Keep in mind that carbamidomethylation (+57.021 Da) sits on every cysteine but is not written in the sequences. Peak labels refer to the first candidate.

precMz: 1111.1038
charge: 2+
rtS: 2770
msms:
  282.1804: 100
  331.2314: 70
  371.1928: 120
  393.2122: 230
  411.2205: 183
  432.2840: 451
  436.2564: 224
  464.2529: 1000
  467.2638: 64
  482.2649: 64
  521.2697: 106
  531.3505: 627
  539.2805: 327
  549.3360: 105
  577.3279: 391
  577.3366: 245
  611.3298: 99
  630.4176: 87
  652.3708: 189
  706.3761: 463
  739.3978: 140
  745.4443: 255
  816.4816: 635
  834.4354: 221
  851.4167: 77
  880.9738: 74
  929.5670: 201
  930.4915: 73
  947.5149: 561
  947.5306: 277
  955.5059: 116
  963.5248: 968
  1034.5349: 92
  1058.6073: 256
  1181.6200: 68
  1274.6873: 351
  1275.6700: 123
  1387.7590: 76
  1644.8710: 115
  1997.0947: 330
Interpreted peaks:
331.2314,y_3
432.2840,y_4
531.3505,y_5
630.4176,y_6
745.4443,y_7
816.4816,y_8
929.5670,y_9
1058.6073,y_10
1274.6873,y_12
1387.7590,y_13
1644.8710,y_15
963.5248,y_18++
1997.0947,y_19
393.2122,b_4
464.2529,b_5
577.3366,b_6
706.3761,b_7
834.4354,b_8
947.5149,b_9
930.4915,b_9-NH3
436.2564,a_5
549.3360,a_6
282.1804,int. IAP
371.1928,int. LEQ
411.2205,int. PALE
539.2805,int. PALEQ
652.3708,int. PALEQL
Match: (-17.03)-QIAPALEQLSEELADVVTIAK (very high, 99%)
Molecular formula: C99H165N23O34; Mass error: +1.9 ppm; Intensity explained: 83%; Backbone bonds with an ion: 16 of 20; Species: Caulobacter vibrioides; Precursor neutral mass: 2220.193 Da

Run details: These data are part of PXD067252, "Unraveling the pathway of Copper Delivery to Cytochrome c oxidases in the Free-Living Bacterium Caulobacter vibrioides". The sample under study is from Caulobacter vibrioides NA1000. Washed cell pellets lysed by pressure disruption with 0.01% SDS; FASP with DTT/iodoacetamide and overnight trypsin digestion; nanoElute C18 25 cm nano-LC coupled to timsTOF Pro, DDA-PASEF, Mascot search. Sample details: strain: NA1000; material: whole cells. Proteolytic enzyme: trypsin. The instrument was timsTOF Pro.